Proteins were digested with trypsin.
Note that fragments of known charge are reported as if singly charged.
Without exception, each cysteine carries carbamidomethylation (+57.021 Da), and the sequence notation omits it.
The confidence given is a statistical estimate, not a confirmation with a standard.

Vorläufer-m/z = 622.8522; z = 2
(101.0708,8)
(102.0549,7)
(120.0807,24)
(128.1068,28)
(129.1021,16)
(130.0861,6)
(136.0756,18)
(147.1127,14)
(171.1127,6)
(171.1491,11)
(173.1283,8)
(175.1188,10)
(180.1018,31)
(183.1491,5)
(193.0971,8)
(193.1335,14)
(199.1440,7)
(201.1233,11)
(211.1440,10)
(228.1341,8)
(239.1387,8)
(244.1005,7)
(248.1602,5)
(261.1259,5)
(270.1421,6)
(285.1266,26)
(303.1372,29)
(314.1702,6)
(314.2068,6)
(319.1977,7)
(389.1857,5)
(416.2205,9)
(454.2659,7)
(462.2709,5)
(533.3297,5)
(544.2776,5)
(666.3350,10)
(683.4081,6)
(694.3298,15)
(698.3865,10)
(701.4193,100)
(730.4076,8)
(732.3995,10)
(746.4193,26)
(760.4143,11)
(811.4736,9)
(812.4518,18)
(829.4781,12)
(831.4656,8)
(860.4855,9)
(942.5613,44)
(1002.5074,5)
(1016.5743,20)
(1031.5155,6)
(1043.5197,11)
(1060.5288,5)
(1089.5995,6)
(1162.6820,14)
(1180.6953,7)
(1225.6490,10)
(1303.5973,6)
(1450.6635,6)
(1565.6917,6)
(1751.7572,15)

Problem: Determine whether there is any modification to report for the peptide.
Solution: Yes, it carries acetylation on the N-terminus and oxidation on M2.

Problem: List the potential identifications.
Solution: [+42.0106]-LM[+15.9949]LQPATLATK
Assignment confidence: probable, 85%

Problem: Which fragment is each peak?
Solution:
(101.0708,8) Q immonium
(102.0549,7) ?
(120.0807,24) ?
(128.1068,28) a(1)+
(129.1021,16) y(1)-H2O+
(130.0861,6) y(1)-NH3+
(136.0756,18) ?
(147.1127,14) y(1)+
(171.1127,6) ?
(171.1491,11) ?
(173.1283,8) ?
(175.1188,10) ?
(180.1018,31) ?
(183.1491,5) ?
(193.0971,8) ?
(193.1335,14) ?
(199.1440,7) ?
(201.1233,11) ?
(211.1440,10) ?
(228.1341,8) ?
(239.1387,8) b(2)-CH4SO+
(244.1005,7) ?
(248.1602,5) y(2)+
(261.1259,5) int M[+15.9949]L
(270.1421,6) ?
(285.1266,26) b(2)-H2O+
(303.1372,29) b(2)+
(314.1702,6) ?
(314.2068,6) ?
(319.1977,7) y(3)+
(389.1857,5) int M[+15.9949]LQ
(416.2205,9) b(3)+
(454.2659,7) int PATLA
(462.2709,5) ?
(533.3297,5) y(5)+
(544.2776,5) b(4)+
(666.3350,10) ?
(683.4081,6) y(7)-H2O+
(694.3298,15) ?
(698.3865,10) ?
(701.4193,100) y(7)+
(730.4076,8) ?
(732.3995,10) ?
(746.4193,26) ?
(760.4143,11) ?
(811.4736,9) y(8)-H2O+
(812.4518,18) y(8)-NH3+
(829.4781,12) y(8)+
(831.4656,8) ?
(860.4855,9) ?
(942.5613,44) y(9)+
(1002.5074,5) ?
(1016.5743,20) ?
(1031.5155,6) ?
(1043.5197,11) ?
(1060.5288,5) ?
(1089.5995,6) y(10)+
(1162.6820,14) ?
(1180.6953,7) ?
(1225.6490,10) ?
(1303.5973,6) ?
(1450.6635,6) ?
(1565.6917,6) ?
(1751.7572,15) ?

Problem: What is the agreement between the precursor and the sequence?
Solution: The m/z should be 622.8496 in theory, so the error is +4.2 ppm.

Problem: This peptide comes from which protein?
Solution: Splicing factor U2af large subunit (LOC104225338, A0A1U7WL67, Nicotiana sylvestris), residues 459 to 469; it is shared, with other genes numbering 2.

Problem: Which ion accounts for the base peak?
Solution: That peak, m/z 701.4193, is y(7)+: the last 7 residues (PATLATK), charge 1+.

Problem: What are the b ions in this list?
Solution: b2, b3 and b4.